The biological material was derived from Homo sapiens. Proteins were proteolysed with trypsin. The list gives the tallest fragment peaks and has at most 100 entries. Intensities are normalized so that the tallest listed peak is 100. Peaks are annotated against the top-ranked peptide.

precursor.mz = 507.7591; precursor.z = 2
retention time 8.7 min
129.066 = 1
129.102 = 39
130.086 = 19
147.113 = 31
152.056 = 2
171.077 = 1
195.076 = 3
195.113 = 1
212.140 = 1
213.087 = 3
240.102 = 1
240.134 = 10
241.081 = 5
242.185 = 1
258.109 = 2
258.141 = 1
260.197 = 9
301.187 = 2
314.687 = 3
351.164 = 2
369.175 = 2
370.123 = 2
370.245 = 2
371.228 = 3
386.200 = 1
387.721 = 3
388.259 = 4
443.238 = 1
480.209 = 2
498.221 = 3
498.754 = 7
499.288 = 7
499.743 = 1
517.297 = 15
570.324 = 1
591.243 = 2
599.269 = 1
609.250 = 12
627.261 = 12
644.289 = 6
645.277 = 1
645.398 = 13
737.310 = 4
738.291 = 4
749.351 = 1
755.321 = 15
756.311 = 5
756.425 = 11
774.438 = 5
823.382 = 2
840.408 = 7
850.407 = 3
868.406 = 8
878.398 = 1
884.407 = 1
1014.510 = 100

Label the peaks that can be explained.
147.113 -> y(1) +K, 260.197 -> y(2) +I, 388.259 -> y(3) +Q, 517.297 -> y(4) +E, 645.398 -> y(5) +K, 774.438 -> y(6) +E, 387.721 -> y(6)^2+, 241.081 -> b(2) +(pyro)-QE, 370.123 -> b(3) +E, 498.221 -> b(4) +K, 627.261 -> b(5) +E, 755.321 -> b(6) +Q, 868.406 -> b(7) +I, 129.102 -> y(1)-H2O, 130.086 -> y(1)-NH3, 242.185 -> y(2)-H2O, 370.245 -> y(3)-H2O, 371.228 -> y(3)-NH3, 499.288 -> y(4)-H2O, 314.687 -> y(5)-NH3^2+, 756.425 -> y(6)-H2O, 443.238 -> y(7)-H2O^2+, 480.209 -> b(4)-H2O, 609.250 -> b(5)-H2O, 737.310 -> b(6)-H2O, 738.291 -> b(6)-NH3, 213.087 -> a(2), 599.269 -> a(5), 840.408 -> a(7), 498.754 -> parent-H2O^2+, 1014.510 -> parent, 258.109 -> EQ internal

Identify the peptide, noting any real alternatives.
  (pyro)-QEEKEQIK [very high]

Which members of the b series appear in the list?
b2, b3, b4, b5, b6 and b7.

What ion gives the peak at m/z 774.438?
m/z 774.438 corresponds to y(6), i.e. the last 6 residues (EKEQIK), charge 1+.